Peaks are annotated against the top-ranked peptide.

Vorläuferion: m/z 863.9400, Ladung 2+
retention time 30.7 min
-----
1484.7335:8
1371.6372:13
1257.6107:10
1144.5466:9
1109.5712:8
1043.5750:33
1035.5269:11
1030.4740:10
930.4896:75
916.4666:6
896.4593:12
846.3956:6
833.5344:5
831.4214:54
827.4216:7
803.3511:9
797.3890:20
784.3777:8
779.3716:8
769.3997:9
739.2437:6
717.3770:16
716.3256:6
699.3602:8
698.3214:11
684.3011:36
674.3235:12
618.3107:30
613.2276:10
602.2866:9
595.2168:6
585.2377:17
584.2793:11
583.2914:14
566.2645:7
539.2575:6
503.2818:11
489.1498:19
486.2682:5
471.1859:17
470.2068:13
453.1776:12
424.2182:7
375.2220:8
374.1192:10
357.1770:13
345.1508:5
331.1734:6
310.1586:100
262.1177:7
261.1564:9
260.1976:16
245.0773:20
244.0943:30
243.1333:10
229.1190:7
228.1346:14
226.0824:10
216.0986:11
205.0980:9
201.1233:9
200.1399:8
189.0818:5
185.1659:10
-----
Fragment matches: 260.20 (y2 +IK), 375.22 (y3 +D), 503.28 (y4 +Q), 618.31 (y5 +D), 717.38 (y6 +V), 831.42 (y7 +N), 930.49 (y8 +V), 1043.58 (y9 +I), 684.30 (b4), 797.39 (b5 +I), 896.46 (b6 +V), 1109.57 (b8 +NV), 699.36 (y6-H2O), 779.37 (b5-H2O), 357.18 (int(QDI)), 583.29 (int(DK(bio)I)), 585.24 (int(DDK(bio))), 698.32 (int(DDK(bio)I))
Best hit: VDDK(bio)IVNVDQDIK
Est. probability: 0.90
Precursor mass error: +2.7 ppm | Backbone bonds with an ion: 8 of 12 | Observed mass: 1725.865 Da

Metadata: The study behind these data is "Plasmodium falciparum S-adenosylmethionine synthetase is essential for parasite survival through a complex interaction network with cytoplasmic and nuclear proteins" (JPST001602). Sample conditions: organism: Plasmodium falciparum; strain: NF54; extract: streptavidin pull-down of biotinylated proteins; method: nanoLC-MS/MS Orbitrap Exploris 480 DDA positive mode. Enzyme: trypsin. Fragmentation was carried out by HCD.